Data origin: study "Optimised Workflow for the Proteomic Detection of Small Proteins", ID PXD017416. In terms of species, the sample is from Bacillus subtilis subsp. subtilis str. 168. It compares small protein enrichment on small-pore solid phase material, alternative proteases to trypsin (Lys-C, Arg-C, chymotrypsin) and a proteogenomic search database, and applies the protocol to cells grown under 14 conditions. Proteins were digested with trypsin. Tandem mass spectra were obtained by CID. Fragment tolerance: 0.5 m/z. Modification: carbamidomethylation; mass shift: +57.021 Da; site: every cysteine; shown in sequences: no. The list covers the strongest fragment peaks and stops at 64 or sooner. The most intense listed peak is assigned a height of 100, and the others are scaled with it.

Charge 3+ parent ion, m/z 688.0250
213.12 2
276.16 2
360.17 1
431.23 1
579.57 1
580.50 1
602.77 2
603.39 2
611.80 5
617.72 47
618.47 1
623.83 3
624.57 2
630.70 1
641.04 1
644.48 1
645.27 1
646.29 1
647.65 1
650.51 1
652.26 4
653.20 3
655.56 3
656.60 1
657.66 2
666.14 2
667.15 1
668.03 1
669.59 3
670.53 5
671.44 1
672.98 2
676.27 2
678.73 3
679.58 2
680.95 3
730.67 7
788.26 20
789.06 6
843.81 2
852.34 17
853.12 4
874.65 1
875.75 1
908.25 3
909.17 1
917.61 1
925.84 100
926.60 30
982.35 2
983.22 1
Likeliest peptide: VIFQDVNSGYRFLSTSTK (very high, 99%)
Modifications: none
Formula: C93H144N24O29
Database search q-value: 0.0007
Fragment assignments: {"b5": 603.39, "y16+++": 617.72, "y11++": 623.83, "y12++": 680.95, "y13++": 730.67, "y14++": 788.26, "y15++": 852.34, "b16++": 908.25, "y16++": 925.84}